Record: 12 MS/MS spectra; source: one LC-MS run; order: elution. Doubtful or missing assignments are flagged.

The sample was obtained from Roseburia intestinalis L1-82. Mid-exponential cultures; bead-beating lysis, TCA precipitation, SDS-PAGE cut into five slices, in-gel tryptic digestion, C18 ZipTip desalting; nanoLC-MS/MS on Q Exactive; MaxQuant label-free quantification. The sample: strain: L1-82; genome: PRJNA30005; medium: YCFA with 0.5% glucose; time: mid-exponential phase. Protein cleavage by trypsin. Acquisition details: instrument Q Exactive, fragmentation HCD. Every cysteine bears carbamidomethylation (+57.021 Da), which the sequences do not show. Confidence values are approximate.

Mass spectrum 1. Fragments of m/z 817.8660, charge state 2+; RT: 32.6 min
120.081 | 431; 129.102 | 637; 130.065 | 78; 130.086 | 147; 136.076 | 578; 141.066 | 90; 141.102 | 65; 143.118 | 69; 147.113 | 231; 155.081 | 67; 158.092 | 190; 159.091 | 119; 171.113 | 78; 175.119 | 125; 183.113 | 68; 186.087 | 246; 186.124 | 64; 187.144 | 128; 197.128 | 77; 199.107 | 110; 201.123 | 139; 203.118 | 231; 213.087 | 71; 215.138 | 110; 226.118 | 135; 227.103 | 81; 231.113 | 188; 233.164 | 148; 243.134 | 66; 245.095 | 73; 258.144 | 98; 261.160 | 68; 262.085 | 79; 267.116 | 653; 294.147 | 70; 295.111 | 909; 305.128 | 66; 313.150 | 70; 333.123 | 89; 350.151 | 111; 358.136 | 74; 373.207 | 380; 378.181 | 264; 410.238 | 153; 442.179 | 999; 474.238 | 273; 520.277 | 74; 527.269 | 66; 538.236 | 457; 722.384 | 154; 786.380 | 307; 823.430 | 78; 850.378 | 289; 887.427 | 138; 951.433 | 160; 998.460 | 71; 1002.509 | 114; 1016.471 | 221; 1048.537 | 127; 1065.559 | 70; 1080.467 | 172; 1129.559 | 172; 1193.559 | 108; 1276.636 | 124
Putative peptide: M(ox)FFIETPTNPMM(diox)K
Posterior probability: 50%
Also possible: M(ox)FFIETPTNPM(diox)MK (confidence 40%)
The doubt is over which residue is modified.
Annotated peaks, assuming the first: 147.113 y1, 538.236 y4, 850.378 y7, 951.433 y8, 1080.467 y9, 1193.559 y10, 295.111 b2, 442.179 b3, 129.102 y1-H2O, 130.086 y1-NH3, 231.113 b2-CH4SO, 378.181 b3-CH4SO, 267.116 a2, 313.150 internal PTN, 120.081 imm. F

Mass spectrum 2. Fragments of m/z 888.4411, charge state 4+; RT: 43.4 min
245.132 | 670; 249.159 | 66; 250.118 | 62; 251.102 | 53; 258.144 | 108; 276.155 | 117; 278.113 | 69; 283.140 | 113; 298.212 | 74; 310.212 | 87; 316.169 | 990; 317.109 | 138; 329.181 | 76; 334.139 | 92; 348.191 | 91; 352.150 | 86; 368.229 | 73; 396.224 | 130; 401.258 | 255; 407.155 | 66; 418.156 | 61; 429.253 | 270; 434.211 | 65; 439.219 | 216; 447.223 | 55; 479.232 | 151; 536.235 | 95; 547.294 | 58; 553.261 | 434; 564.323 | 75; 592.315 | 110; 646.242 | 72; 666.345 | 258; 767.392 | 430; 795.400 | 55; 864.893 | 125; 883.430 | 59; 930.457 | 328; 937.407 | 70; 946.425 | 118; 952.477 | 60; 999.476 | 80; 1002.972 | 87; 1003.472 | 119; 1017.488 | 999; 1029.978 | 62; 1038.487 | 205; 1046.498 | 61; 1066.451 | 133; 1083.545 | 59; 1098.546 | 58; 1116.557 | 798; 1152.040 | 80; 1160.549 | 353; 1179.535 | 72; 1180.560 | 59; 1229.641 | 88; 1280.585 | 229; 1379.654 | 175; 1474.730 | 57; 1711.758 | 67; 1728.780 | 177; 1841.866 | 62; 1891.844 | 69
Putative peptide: MLAIYPDEKHYLTVNNTSNDIVSYTINYEK as its M+2 isotope
Posterior probability: 70%
Also possible: MLAIYPDEKHYLTVNN(deam)TSNDIVSYTINYEK as its M+1 isotope (confidence 10%); MLAIYPDEKHYLTVN(deam)NTSNDIVSYTINYEK as its M+1 isotope (confidence 10%)
The 1 Da shift has two readings: isotope or deamidation.
Annotated peaks, assuming the first: 276.155 y2, 439.219 y3, 553.261 y4, 666.345 y5, 767.392 y6, 930.457 y7, 1017.488 y8, 1116.557 y9, 1229.641 y10, 245.132 b2, 316.169 b3, 429.253 b4, 592.315 b5, 1474.730 b12, 1160.549 b20++, 258.144 y2-H2O, 536.235 y4-NH3, 1098.546 y9-H2O, 1152.040 b20-NH3++, 401.258 a4, 564.323 a5, 883.430 p-H2O++++, 250.118 internal NY-CO, 251.102 internal SY, 278.113 internal NY, 298.212 internal LAI, 317.109 internal SND, 329.181 internal TIN, 334.139 internal SYT-H2O, 348.191 internal AIY, 352.150 internal SYT, 407.155 internal NYE, 418.156 internal TSND

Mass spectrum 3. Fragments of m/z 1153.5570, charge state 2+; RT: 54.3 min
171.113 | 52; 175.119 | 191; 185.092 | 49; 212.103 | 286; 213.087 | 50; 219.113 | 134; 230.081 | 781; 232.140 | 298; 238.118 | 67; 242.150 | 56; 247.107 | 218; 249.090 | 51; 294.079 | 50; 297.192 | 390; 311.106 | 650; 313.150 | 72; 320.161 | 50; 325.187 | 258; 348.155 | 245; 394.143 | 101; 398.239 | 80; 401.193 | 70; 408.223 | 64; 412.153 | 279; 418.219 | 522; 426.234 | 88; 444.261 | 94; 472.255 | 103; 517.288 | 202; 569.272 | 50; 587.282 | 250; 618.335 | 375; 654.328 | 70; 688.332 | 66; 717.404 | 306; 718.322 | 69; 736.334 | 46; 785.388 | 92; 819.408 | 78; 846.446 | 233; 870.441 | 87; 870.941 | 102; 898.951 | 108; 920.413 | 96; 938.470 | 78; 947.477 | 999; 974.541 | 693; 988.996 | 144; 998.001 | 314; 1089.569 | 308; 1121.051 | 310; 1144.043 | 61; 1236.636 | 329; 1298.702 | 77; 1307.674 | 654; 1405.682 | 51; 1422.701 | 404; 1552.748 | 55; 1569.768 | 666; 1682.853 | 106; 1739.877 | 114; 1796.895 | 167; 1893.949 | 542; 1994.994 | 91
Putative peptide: YM(ox)TPGGIFDAFDKEVTVWGR as its M+1 isotope
Posterior probability: 99%
Annotated peaks: 175.119 y1, 232.140 y2, 418.219 y3, 517.288 y4, 618.335 y5, 717.404 y6, 846.446 y7, 974.541 y8, 1089.569 y9, 1236.636 y10, 1307.674 y11, 1422.701 y12, 1569.768 y13, 785.388 y13++, 1682.853 y14, 1739.877 y15, 870.441 y15++, 1796.895 y16, 898.951 y16++, 1893.949 y17, 947.477 y17++, 1994.994 y18, 998.001 y18++, 311.106 b2, 412.153 b3, 736.334 b7, 401.193 y3-NH3, 1405.682 y12-NH3, 1552.748 y13-NH3, 938.470 y17-H2O++, 988.996 y18-H2O++, 247.107 b2-CH4SO, 348.155 b3-CH4SO, 394.143 b3-H2O, 718.322 b7-H2O, 819.408 b8-CH4SO, 1121.051 p-CH4SO++, 1144.043 p-H2O++, 171.113 internal GI, 212.103 internal PGG, 219.113 internal AF, 249.090 internal M(ox)T, 313.150 internal TPGG, 325.187 internal PGGI, 472.255 internal PGGIF, 587.282 internal PGGIFD, 870.941 y15++ isotope

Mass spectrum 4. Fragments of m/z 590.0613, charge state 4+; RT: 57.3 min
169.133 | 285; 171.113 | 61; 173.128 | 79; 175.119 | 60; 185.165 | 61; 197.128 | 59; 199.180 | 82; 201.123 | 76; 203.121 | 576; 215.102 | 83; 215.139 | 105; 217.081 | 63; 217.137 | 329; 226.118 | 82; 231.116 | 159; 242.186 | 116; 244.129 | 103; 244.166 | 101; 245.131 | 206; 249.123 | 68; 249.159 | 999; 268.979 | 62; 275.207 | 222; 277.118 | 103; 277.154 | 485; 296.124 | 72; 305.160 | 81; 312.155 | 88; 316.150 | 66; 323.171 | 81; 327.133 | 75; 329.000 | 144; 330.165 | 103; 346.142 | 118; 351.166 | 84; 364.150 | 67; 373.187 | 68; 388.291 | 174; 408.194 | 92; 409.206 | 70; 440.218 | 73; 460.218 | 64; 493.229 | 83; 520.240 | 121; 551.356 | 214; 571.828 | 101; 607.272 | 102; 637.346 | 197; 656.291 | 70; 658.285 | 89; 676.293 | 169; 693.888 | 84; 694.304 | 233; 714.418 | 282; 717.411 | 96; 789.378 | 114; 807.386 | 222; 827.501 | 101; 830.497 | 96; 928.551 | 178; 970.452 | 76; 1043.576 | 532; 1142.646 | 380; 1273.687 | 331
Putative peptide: DKFESSIYIMVDTLYYLKK as its M+1 isotope
Posterior probability: 99%
Annotated peaks: 275.207 y2, 388.291 y3, 551.356 y4, 714.418 y5, 827.501 y6, 928.551 y7, 1043.576 y8, 1142.646 y9, 571.828 y9++, 1273.687 y10, 637.346 y10++, 693.888 y11++, 244.129 b2, 520.240 b4, 607.272 b5, 694.304 b6, 807.386 b7, 970.452 b8, 226.118 b2-H2O, 373.187 b3-H2O, 676.293 b6-H2O, 789.378 b7-H2O, 173.128 internal SI-CO, 197.128 internal TL-H2O, 201.123 internal SI, 203.121 internal MV-CO, 215.102 internal VD, 215.139 internal TL, 217.081 internal ES, 217.137 internal IM-CO, 231.116 internal MV, 242.186 internal LK, 245.131 internal IM, 249.123 internal FE-CO, 249.159 internal IY-CO, 277.118 internal FE, 277.154 internal IY, 312.155 internal DTL-H2O, 316.150 internal VDT, 327.133 internal YY, 330.165 internal DTL, 346.142 internal MVD, 364.150 internal FES, 408.194 internal YIM, 440.218 internal LYY, 493.229 internal DTLY

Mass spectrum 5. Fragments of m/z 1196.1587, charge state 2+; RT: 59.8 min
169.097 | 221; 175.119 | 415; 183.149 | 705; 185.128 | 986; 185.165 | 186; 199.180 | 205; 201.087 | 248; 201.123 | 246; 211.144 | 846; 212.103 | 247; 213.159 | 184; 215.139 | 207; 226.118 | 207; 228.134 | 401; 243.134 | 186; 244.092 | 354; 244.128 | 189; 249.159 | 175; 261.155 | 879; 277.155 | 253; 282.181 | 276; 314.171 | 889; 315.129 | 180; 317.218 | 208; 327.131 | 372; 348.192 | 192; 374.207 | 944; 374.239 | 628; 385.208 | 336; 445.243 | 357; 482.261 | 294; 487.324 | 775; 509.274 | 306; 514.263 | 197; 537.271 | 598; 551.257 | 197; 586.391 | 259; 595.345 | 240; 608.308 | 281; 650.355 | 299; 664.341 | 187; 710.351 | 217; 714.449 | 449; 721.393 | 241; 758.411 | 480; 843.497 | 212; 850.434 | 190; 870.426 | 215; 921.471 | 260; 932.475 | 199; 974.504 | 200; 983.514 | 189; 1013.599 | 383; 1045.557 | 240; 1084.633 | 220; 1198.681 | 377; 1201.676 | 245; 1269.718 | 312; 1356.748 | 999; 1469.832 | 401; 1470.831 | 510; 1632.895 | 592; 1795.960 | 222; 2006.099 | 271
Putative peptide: ALEAPLYYISANAGLEGAVIINK as its M+1 isotope
Posterior probability: 99%
Annotated peaks: 261.155 y2, 374.239 y3, 487.324 y4, 586.391 y5, 714.449 y7, 843.497 y8, 1013.599 y10, 1084.633 y11, 1198.681 y12, 1269.718 y13, 1356.748 y14, 1469.832 y15, 1632.895 y16, 1795.960 y17, 2006.099 y19, 185.128 b2, 314.171 b3, 385.208 b4, 482.261 b5, 595.345 b6, 758.411 b7, 921.471 b8, 244.128 y2-NH3, 169.097 internal AP, 183.149 internal PL-CO, 185.165 internal VI-CO, 201.087 internal EA, 201.123 internal IS, 211.144 internal PL, 213.159 internal VI, 215.139 internal LE-CO, 228.134 internal IN, 243.134 internal LE, 249.159 internal LY-CO, 277.155 internal LY, 282.181 internal APL, 327.131 internal YY, 374.207 internal PLY, 445.243 internal APLY, 537.271 internal PLYY, 650.355 internal PLYYI, 1470.831 y15 isotope

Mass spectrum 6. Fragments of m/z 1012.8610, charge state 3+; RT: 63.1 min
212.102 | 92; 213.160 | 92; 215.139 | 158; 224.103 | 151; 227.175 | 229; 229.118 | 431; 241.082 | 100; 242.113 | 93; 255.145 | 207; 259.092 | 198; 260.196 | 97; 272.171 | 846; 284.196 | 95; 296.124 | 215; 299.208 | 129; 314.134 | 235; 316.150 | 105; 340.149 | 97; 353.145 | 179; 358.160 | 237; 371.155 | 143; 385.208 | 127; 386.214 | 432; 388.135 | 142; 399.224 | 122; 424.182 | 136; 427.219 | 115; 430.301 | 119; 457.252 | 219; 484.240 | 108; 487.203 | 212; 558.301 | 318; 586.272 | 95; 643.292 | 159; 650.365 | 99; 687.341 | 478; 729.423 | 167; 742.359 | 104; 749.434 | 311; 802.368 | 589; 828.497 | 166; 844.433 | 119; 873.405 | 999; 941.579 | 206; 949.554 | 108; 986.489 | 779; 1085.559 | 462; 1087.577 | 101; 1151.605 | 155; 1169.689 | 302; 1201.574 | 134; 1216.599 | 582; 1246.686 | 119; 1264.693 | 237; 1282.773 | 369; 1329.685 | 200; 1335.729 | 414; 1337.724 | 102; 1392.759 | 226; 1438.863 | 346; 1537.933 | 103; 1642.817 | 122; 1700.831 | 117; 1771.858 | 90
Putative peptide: KAVFGFVSIDSIAGPSEIMVLADETANPR as its M+2 isotope
Posterior probability: 99%
Annotated peaks: 272.171 y2, 386.214 y3, 457.252 y4, 558.301 y5, 687.341 y6, 802.368 y7, 873.405 y8, 986.489 y9, 1085.559 y10, 1216.599 y11, 1329.685 y12, 1642.817 y15, 299.208 b3, 650.365 b6, 749.434 b7, 949.554 b9, 1151.605 b11, 1264.693 b12, 1335.729 b13, 1392.759 b14, 255.145 y2-NH3, 1246.686 b12-H2O, 844.433 b17-H2O++, 212.102 internal NP, 213.160 internal VL, 224.103 internal GPS-H2O, 229.118 internal ID, 242.113 internal GPS, 284.196 internal VLA, 296.124 internal PSE-H2O, 314.134 internal PSE, 316.150 internal SID, 371.155 internal GPSE, 399.224 internal VLAD, 427.219 internal PSEI

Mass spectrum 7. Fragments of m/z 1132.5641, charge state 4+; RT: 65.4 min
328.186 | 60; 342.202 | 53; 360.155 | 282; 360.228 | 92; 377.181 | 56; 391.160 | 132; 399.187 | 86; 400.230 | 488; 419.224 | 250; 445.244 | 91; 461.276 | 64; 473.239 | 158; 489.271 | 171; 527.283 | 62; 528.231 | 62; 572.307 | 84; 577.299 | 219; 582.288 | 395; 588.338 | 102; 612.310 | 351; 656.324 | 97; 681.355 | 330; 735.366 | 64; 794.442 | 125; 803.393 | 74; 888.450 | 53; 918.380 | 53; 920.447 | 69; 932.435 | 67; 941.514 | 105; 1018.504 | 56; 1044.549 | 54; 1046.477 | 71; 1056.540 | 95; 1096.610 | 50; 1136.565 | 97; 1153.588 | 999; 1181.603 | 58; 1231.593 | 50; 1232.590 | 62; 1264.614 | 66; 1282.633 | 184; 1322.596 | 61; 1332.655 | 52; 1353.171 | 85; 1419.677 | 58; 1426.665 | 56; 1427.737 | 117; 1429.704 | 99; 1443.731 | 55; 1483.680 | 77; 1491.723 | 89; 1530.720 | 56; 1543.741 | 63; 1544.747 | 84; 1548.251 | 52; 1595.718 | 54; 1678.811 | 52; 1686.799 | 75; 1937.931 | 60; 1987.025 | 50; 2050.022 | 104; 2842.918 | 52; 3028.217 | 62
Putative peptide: FIVEVAWQAHFVTNM(ox)FIKPTAEEFENFEPDFIVYNASK as its M+3 isotope
Posterior probability: 85%
Annotated peaks: 419.224 y4, 582.288 y5, 681.355 y6, 794.442 y7, 941.514 y8, 1056.540 y9, 1153.588 y10, 577.299 y10++, 1282.633 y11, 1429.704 y12, 1543.741 y13, 360.228 b3, 489.271 b4, 588.338 b5, 1044.549 b9, 1181.603 b10, 1427.737 b12, 2050.022 b17, 1353.171 b23++, 1548.251 b26++, 1136.565 y10-NH3, 1264.614 y11-H2O, 656.324 b11-NH3++, 461.276 a4, 328.186 internal VEV, 342.202 internal IVE, 360.155 internal PDF, 377.181 internal VYN, 391.160 internal FEN, 399.187 internal PTAE, 473.239 internal PDFI, 528.231 internal PTAEE, 572.307 internal PDFIV, 735.366 internal PDFIVY, 1544.747 y13 isotope

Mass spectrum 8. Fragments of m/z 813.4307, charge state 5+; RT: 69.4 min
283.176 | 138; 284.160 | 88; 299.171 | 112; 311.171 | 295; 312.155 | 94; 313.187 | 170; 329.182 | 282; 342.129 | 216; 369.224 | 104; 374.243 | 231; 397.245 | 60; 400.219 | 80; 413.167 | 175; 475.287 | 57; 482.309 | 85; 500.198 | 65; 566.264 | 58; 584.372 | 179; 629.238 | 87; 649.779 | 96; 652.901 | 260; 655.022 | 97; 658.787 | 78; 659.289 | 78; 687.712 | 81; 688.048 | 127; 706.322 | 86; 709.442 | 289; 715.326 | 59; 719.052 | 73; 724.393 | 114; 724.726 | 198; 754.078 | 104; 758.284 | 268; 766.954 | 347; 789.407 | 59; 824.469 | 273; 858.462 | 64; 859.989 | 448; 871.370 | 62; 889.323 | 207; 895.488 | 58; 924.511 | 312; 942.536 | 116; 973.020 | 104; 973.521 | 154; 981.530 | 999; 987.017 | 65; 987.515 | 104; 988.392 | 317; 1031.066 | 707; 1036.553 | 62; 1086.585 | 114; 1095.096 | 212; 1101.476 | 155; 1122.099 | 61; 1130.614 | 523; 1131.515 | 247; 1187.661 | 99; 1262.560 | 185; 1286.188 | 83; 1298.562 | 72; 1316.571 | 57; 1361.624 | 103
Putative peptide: FLLPEDASEEMVLNTIAQVNEADDIHGVLLFRPLPR as its M+1 isotope
Posterior probability: 85%
Also possible: FLLPEDASEEMVLN(deam)TIAQVNEADDIHGVLLFRPLPR (confidence 5%)
The 1 Da shift has two readings: isotope or deamidation.
Annotated peaks, assuming the first: 482.309 y4, 584.372 y10++, 652.901 y11++, 709.442 y12++, 766.954 y13++, 824.469 y14++, 859.989 y15++, 924.511 y16++, 981.530 y17++, 1031.066 y18++, 687.712 y18+++, 1095.096 y19++, 1130.614 y20++, 754.078 y20+++, 374.243 b3, 1131.515 b10, 1262.560 b11, 1361.624 b12, 973.020 y17-NH3++, 1086.585 y19-NH3++, 1122.099 y20-NH3++, 1286.188 y23-NH3++, 299.171 internal AQV, 311.171 internal LNT-H2O, 313.187 internal IAQ, 329.182 internal LNT, 342.129 internal PED, 400.219 internal NTIA, 413.167 internal PEDA, 500.198 internal PEDAS, 629.238 internal PEDASE, 688.048 y18+++ isotope, 973.521 y17-NH3++ isotope

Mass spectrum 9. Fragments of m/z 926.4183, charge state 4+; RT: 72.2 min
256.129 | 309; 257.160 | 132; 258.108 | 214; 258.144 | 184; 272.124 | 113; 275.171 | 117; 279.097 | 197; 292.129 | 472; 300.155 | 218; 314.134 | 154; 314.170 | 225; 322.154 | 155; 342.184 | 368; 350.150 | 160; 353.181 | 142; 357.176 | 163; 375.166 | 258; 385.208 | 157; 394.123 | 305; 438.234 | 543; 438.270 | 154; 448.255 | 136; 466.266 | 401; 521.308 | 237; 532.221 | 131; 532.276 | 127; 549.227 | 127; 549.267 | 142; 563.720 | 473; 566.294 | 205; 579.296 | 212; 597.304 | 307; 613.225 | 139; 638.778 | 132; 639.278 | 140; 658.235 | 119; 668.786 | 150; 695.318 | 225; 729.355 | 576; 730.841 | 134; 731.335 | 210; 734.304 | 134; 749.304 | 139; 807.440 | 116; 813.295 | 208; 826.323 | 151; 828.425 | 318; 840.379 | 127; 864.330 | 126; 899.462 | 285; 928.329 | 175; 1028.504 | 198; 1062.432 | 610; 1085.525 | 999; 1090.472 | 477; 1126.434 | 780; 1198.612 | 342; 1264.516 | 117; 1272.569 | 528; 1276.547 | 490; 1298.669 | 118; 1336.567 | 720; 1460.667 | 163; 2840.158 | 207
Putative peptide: YDDYTSVAYWYQTLPSAPLMPLPTDAEMCM(ox)R as its M+1 isotope
Posterior probability: 75%
Also possible: YDDYTSVAYWYQTLPSAPLMPLPTDAEM(ox)CMR as its M+1 isotope (confidence 10%)
The doubt is over which residue is modified.
Annotated peaks, assuming the first: 322.154 y2, 613.225 y4, 928.329 y7, 1126.434 y9, 563.720 y9++, 1336.567 y11, 668.786 y11++, 734.304 y12++, 279.097 b2, 394.123 b3, 658.235 b5, 1264.516 b10, 549.227 y4-CH4SO, 749.304 y6-CH4SO, 864.330 y7-CH4SO, 1062.432 y9-CH4SO, 1272.569 y11-CH4SO, 826.323 b7-H2O, 256.129 internal PSA, 258.144 internal SVA, 314.134 internal PTD, 342.184 internal PLM, 353.181 internal PSAP, 466.266 internal PSAPL, 597.304 internal PSAPLM

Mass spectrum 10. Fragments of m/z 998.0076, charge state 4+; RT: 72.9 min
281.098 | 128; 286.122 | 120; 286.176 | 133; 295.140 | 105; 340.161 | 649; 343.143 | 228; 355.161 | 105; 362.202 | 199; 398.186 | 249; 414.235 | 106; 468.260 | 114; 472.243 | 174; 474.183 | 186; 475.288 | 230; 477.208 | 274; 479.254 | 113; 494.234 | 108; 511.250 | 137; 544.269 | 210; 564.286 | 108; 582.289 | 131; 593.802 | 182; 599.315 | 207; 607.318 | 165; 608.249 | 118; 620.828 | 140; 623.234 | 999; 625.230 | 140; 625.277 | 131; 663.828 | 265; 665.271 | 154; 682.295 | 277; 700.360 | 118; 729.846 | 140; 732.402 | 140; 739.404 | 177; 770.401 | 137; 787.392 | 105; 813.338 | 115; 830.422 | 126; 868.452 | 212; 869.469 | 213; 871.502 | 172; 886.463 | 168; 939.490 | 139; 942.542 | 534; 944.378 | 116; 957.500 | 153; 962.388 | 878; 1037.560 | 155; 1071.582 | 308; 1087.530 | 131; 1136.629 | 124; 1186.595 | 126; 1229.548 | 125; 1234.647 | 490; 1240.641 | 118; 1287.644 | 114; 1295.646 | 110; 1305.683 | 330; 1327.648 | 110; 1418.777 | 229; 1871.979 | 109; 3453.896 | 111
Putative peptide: TALQNATSVASTLLTTESVVANIKEDVPAVPAGNPGMGMM as its M+3 isotope
Posterior probability: 75%
Also possible: TALQNATSVASTLLTTESVVAN(deam)IKEDVPAVPAGNPGMGMM as its M+2 isotope (confidence 10%)
The 1 Da shift has two readings: isotope or deamidation.
Annotated peaks, assuming the first: 281.098 y2, 623.234 y6, 962.388 y10, 1229.548 y13, 286.176 b3, 414.235 b4, 599.315 b6, 700.360 b7, 787.392 b8, 886.463 b9, 957.500 b10, 511.250 b5-NH3, 582.289 b6-NH3, 868.452 b9-H2O, 939.490 b10-H2O, 1240.641 b13-H2O, 286.122 internal PGM, 340.161 internal PAGN, 343.143 internal PGMG, 472.243 internal KEDV, 474.183 internal PGMGM, 494.234 internal PAGNPG

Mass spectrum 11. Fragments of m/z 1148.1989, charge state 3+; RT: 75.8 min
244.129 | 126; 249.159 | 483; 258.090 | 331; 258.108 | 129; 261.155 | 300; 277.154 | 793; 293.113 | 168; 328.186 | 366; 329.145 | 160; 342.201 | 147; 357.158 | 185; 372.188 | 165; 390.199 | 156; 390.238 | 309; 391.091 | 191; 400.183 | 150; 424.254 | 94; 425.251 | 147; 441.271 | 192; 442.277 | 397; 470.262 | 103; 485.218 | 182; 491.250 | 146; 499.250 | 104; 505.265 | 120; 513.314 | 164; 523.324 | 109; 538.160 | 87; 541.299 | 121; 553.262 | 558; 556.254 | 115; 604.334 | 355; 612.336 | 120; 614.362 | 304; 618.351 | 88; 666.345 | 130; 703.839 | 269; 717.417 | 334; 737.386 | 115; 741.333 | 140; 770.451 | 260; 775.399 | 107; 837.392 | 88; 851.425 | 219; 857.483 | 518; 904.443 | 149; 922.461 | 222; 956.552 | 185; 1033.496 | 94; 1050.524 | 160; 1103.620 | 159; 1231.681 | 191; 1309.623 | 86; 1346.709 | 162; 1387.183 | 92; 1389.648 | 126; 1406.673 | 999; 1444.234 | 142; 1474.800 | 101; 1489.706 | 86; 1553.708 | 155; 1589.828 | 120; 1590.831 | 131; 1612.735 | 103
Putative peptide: LYIVDIIDEFCDDYIM(ox)PCVQANAIYENK as its M+2 isotope
Posterior probability: 98%
Annotated peaks: 261.155 y2, 390.199 y3, 553.262 y4, 666.345 y5, 737.386 y6, 851.425 y7, 922.461 y8, 1050.524 y9, 1309.623 y11, 1406.673 y12, 703.839 y12++, 1553.708 y13, 277.154 b2, 390.238 b3, 604.334 b5, 717.417 b6, 244.129 y2-NH3, 372.188 y3-H2O, 1033.496 y9-NH3, 1389.648 y12-NH3, 1489.706 y13-CH4SO, 249.159 a2, 258.090 internal PC, 293.113 internal YE, 328.186 internal IVD, 342.201 internal DII, 357.158 internal PCV, 391.091 internal CDD, 441.271 internal IVDI, 485.218 internal PCVQ, 491.250 internal YIVD, 538.160 internal FCDD, 556.254 internal PCVQA

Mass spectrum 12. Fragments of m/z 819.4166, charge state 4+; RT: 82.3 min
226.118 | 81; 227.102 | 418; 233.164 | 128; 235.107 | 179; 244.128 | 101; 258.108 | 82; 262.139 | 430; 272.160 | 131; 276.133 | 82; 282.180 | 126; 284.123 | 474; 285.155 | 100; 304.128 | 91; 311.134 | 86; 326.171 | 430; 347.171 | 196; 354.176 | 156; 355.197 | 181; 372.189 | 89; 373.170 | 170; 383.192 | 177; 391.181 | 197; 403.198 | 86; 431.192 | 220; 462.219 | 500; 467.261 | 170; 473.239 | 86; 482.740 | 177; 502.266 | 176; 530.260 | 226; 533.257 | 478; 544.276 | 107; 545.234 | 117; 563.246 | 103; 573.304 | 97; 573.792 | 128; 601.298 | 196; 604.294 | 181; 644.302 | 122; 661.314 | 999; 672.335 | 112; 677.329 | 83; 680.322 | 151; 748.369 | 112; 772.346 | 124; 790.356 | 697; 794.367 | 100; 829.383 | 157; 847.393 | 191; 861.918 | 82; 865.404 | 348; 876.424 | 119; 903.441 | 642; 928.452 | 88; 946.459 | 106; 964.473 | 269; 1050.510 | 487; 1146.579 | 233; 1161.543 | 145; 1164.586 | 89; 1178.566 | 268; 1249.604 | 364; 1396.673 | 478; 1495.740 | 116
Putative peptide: FSSTSAVGGAVLSLAFGPEVFAQFLEGAAAEDK as its M+1 isotope
Posterior probability: 99%
Annotated peaks: 262.139 y2, 391.181 y3, 462.219 y4, 533.257 y5, 604.294 y6, 661.314 y7, 790.356 y8, 903.441 y9, 1050.510 y10, 1178.566 y11, 1249.604 y12, 1396.673 y13, 1495.740 y14, 748.369 y14++, 235.107 b2, 680.322 b7, 794.367 b9, 865.404 b10, 964.473 b11, 1164.586 b13, 244.128 y2-H2O, 373.170 y3-H2O, 772.346 y8-H2O, 1161.543 y11-NH3, 304.128 b3-H2O, 563.246 b6-H2O, 847.393 b10-H2O, 946.459 b11-H2O, 1146.579 b13-H2O, 227.102 internal PE, 258.108 internal EGA, 272.160 internal SLA, 276.133 internal QF, 284.123 internal GPE, 285.155 internal AVGG, 326.171 internal PEV, 347.171 internal FAQ, 383.192 internal GPEV, 431.192 internal FGPE, 473.239 internal PEVF, 544.276 internal PEVFA, 672.335 internal PEVFAQ